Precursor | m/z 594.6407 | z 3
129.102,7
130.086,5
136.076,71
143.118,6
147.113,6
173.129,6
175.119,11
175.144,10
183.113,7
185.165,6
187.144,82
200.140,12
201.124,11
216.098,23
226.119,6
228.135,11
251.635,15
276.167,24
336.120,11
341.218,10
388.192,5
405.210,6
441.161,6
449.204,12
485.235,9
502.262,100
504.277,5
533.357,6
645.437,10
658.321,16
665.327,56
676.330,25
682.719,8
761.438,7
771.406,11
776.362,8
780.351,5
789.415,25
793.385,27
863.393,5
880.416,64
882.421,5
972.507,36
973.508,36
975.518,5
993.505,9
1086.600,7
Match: QVLYGDLLSQYPETR (99%)
Formula: C80H124N20O26; Mass error: +0.4 ppm; Share of listed intensity explained: 78%; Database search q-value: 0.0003; Protein: Voltage-gated potassium channel regulatory subunit KCNF1 (Kcnf1, Q7TSH7); Location: 34-48; Species: Mus musculus; Neutral mass: 1780.900 Da; Order not shown by the fragments: Q1-V2, G5-D6
Matched peaks:
m/z 175.12: y1 +R
m/z 276.17: y2 +T
m/z 405.21: y3 +E
m/z 502.26: y4 +P
m/z 251.64: y4^2
m/z 665.33: y5 +Y
m/z 793.39: y6 +Q
m/z 880.42: y7 +S
m/z 993.51: y8 +L
m/z 228.14: b2 +QV
m/z 341.22: b3 +L
m/z 504.28: b4 +Y
m/z 676.33: b6 +GD
m/z 789.42: b7 +L
m/z 485.24: y4-NH3
m/z 776.36: y6-NH3
m/z 388.19: y6-H2O^2
m/z 863.39: y7-NH3
m/z 658.32: b6-H2O
m/z 771.41: b7-H2O
m/z 972.51: b9-NH3
m/z 200.14: a2
m/z 173.13: LS-CO internal
m/z 183.11: LS-H2O internal
m/z 201.12: LS internal
m/z 216.10: SQ internal
m/z 336.12: YGD internal
m/z 449.20: LYGD internal
m/z 136.08: imm(Y)
m/z 973.51: b9-NH3 isotope

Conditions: Organism: Mus musculus. Sample details: material: brain. The protease used was trypsin. Acquisition was done on Q Exactive.